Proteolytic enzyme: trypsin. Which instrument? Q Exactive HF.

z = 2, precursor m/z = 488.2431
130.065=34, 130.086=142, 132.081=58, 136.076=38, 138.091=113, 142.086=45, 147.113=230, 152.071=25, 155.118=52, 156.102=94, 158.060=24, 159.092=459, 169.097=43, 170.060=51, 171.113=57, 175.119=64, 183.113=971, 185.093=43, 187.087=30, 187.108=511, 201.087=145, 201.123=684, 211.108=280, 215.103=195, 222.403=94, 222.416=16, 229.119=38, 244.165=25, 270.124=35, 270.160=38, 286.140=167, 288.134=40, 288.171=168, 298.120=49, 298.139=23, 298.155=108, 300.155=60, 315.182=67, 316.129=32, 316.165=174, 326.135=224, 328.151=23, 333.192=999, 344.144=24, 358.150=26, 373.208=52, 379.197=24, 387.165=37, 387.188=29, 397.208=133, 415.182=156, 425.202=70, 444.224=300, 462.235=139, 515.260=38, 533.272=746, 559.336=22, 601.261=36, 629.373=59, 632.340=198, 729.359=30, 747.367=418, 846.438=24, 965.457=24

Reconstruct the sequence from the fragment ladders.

For precursor m/z 488.2431 and charge 2+: neutral mass 974.472 Da.

y ladder, starting at 19.018 for water plus a proton, read from the C-terminus:
y1 147.113: +128.095 = K
y2 333.192: +186.079 = W
y3 462.235: +129.043 = E
y4 533.272: +71.037 = A
y5 632.340: +99.068 = V
y6 747.367: +115.027 = D
y7 846.438: +99.071 = V
Delta mass, final y ion to intact peptide (MH+): 129.04 = E

b ions in order from the N-terminus, measured from a proton (1.007):
b2 229.119: +228.112 = maybe D + L/I, or E + V, or M + P; order not shown
b3 344.144: +115.025 = D

The peptide assignment is EVDVAEWK, for which the calculated mass is 974.471 Da.

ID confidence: almost certain
Ions assigned: 130.086 (y1-NH3+), 147.113 (y1+), 159.092 (Imm-W), 171.113 (int. VA), 187.108 (int. VD-CO), 201.087 (int. AE), 201.123 (a2+), 211.108 (b2-H2O+), 215.103 (int. VD), 229.119 (b2+), 286.140 (int. DVA), 288.134 (int. EW-CO), 298.120 (int. EW-H2O), 300.155 (int. VAE), 315.182 (y2-H2O+), 316.129 (int. EW), 316.165 (y2-NH3+), 326.135 (b3-H2O+), 333.192 (y2+), 344.144 (b3+), 387.165 (int. AEW), 415.182 (int. DVAE), 425.202 (b4-H2O+), 444.224 (y3-H2O+), 462.235 (y3+), 515.260 (y4-H2O+), 533.272 (y4+), 632.340 (y5+), 729.359 (y6-H2O+), 747.367 (y6+), 846.438 (y7+)